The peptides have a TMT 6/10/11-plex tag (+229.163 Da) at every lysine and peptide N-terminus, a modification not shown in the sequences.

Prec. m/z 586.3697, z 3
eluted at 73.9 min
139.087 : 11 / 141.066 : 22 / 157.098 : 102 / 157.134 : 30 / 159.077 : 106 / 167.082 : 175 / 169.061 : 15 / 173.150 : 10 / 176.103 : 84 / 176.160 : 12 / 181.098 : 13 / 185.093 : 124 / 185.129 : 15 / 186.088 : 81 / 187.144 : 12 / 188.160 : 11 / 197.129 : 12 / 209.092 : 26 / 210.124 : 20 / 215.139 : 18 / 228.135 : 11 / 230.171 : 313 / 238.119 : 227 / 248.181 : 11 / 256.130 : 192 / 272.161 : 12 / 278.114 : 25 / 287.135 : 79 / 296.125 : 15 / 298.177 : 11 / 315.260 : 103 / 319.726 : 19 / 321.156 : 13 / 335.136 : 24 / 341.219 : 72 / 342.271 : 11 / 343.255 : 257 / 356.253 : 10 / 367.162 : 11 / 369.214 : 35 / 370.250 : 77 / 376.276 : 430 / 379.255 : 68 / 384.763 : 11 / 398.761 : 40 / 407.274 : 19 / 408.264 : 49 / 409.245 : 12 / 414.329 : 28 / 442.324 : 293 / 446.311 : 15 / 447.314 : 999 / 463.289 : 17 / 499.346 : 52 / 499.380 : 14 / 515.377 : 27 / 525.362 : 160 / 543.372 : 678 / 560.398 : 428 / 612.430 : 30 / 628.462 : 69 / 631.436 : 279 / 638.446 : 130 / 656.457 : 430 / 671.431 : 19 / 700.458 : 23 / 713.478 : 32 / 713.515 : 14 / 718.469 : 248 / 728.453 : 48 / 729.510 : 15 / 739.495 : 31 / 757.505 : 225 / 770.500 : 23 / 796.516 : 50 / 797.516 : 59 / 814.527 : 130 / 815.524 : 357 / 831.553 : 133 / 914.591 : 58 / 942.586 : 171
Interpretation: IVTITGQPSAIAK
Confidence: 0.99
Theoretical neutral mass: 1756.0864 Da; Explained intensity: 87%; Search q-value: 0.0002; Neutral mass: 1756.087 Da; Residues the ladder does not order: none
Peaks accounted for: [(141.066, "int TG-H2O"), (157.098, "int PS-CO"), (157.134, "int AI-CO"), (159.077, "int TG"), (167.082, "int PS-H2O"), (185.093, "int PS"), (185.129, "int AI"), (186.088, "int GQ"), (187.144, "int TI-CO"), (197.129, "int TI-H2O"), (215.139, "int TI"), (230.171, "cleaved tag"), (238.119, "int PSA-H2O"), (256.130, "int PSA"), (272.161, "int ITG"), (287.135, "int TGQ"), (315.260, "a1"), (343.255, "b1"), (369.214, "int PSAI"), (376.276, "y1"), (408.264, "y6++"), (414.329, "a2"), (442.324, "b2"), (447.314, "y2"), (463.289, "y7-H2O++"), (515.377, "a3"), (525.362, "b3-H2O"), (543.372, "b3"), (560.398, "y3"), (628.462, "a4"), (631.436, "y4"), (638.446, "b4-H2O"), (656.457, "b4"), (700.458, "y5-H2O"), (718.469, "y5"), (729.510, "a5"), (739.495, "b5-H2O"), (757.505, "b5"), (796.516, "b6-H2O"), (797.516, "y6-H2O"), (814.527, "b6"), (815.524, "y6"), (914.591, "a7"), (942.586, "b7")]

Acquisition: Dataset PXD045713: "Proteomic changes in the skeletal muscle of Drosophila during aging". The biological material was derived from Drosophila melanogaster. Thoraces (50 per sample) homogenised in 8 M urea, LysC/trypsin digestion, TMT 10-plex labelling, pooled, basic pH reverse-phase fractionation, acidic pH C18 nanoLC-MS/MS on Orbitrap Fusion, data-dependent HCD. Sample conditions: run type: fraction series; strain: w1118; material: thorax (skeletal muscle), male; mixed conditions: age 1 week and 8 weeks; fraction: 11. The protein sample was treated with trypsin for digestion. MS/MS on Orbitrap Fusion, fragmentation by HCD.